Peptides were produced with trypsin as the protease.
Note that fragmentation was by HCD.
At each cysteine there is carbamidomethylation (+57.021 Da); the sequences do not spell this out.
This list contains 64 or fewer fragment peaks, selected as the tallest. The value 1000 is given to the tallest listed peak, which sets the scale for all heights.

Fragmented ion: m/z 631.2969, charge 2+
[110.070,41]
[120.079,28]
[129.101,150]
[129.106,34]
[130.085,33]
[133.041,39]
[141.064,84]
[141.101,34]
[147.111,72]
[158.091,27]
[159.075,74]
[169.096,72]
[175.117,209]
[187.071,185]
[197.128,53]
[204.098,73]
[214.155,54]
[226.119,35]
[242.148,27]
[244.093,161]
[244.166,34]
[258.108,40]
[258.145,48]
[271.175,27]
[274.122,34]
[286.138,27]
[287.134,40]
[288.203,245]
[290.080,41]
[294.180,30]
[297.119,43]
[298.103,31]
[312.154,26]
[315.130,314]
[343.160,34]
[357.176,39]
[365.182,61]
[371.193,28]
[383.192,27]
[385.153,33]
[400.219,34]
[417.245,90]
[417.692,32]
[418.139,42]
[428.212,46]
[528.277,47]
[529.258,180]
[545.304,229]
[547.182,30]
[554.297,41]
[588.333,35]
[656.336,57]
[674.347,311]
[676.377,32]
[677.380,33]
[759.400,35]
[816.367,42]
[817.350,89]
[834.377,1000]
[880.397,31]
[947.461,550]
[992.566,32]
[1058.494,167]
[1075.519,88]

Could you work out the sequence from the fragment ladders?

A precursor at m/z 631.2969 with charge 2+ means a neutral mass of 1260.579 Da.

y fragments, read from the C-terminus, starting with one water and one proton (19.018):
y1 175.117: +156.099 = R
y2 288.203: +113.086 = L/I
y3 417.245: +129.042 = E
y4 545.304: +128.059 = Q
y5 674.347: +129.043 = perhaps E
y6 834.377: +160.030 = C(+57.02)
y7 947.461: +113.084 = L/I
y8 1075.519: +128.058 = Q
From the end of the y ladder to the whole peptide (MH+): 186.07 = maybe W, or A + D, or E + G; order not shown

b series from the N-terminal end, starting value H+ (1.007):
b ion 187.071: +186.064 = maybe W, or A + D, or E + G; order not shown
b ion 315.130: +128.059 = Q
b ion 428.212: +113.082 = L/I

These steps get as far as {186.064}QLC{129.043}QELR, leaving the gaps open. Each L may be isoleucine.

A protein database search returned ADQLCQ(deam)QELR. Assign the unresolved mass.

The gap of 186.064 is AD, calculated 186.064.
The gap of 129.043 is Q(deam), calculated 129.043.
The peptide's calculated mass is 1260.577 Da.

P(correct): 98%
Assignments:
m/z 133.041: imm. C(cam)
m/z 158.091: y1-NH3
m/z 159.075: a2
m/z 175.117: y1
m/z 187.071: b2
m/z 214.155: int QL-CO
m/z 242.148: int QL
m/z 244.093: int DQ
m/z 258.108: int Q(deam)Q
m/z 271.175: y2-NH3
m/z 274.122: int LC
m/z 287.134: a3
m/z 288.203: y2
m/z 290.080: int CQ(deam)
m/z 297.119: b3-H2O
m/z 298.103: b3-NH3
m/z 315.130: b3
m/z 357.176: int DQL
m/z 371.193: int QEL
m/z 400.219: y3-NH3
m/z 417.245: y3
m/z 417.692: y6^2+
m/z 418.139: int CQ(deam)Q
m/z 428.212: b4
m/z 528.277: y4-NH3
m/z 529.258: y8-H2O^2+
m/z 545.304: y4
m/z 547.182: int CQ(deam)QE
m/z 656.336: y5-H2O
m/z 674.347: y5
m/z 816.367: y6-H2O
m/z 817.350: y6-NH3
m/z 834.377: y6
m/z 947.461: y7
m/z 1058.494: y8-NH3
m/z 1075.519: y8